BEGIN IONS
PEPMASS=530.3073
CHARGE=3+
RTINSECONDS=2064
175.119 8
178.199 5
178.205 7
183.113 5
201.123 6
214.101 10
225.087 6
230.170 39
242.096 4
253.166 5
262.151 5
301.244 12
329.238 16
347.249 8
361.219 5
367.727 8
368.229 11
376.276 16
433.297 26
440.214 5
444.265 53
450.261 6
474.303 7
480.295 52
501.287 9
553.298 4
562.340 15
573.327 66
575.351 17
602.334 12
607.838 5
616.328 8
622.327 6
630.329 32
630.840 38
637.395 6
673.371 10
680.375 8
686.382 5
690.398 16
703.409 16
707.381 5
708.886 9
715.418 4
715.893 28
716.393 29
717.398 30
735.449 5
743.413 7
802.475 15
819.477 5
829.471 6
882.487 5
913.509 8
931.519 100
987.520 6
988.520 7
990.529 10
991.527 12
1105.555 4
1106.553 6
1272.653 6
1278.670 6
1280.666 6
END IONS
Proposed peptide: (+229.16)-VN(+0.98)GELRQEGK(+229.16)
ID confidence: 99%
Mods: a TMT 6/10/11-plex tag on the N-terminus, deamidation on N2 and a TMT 6/10/11-plex tag on K10 | Monoisotopic mass: 1587.8986 Da | Intensity explained: 49% | Protein: Oxaloacetate tautomerase FAHD1, mitochondrial (Fahd1, Q8R0F8) | Stretches of unproven order: none
Peaks accounted for: 230.170 -> whole tag; 301.244 -> a1+; 329.238 -> b1+; 376.276 -> y1+; 433.297 -> y2+; 444.265 -> b2+; 450.261 -> b6++; 480.295 -> y6++; 501.287 -> b3+; 562.340 -> y3+; 573.327 -> y8++; 602.334 -> a4+; 622.327 -> y9-NH3++; 630.329 -> b4+; 630.840 -> y9++; 673.371 -> y4-NH3+; 690.398 -> y4+; 715.418 -> a5+; 743.413 -> b5+; 829.471 -> y5-NH3+; 882.487 -> b6-NH3+

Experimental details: Taxonomy: Mus musculus. Sample conditions: run type: fraction series; material: liver; genotype: Hlcs floxed; time: 24 h fasted; tmt mix: eGFP-injected control and iCre-injected Hlcs liver knockout; fraction: 17. Digestion: trypsin. Mass spectrometer Orbitrap Fusion Lumos, fragmentation HCD.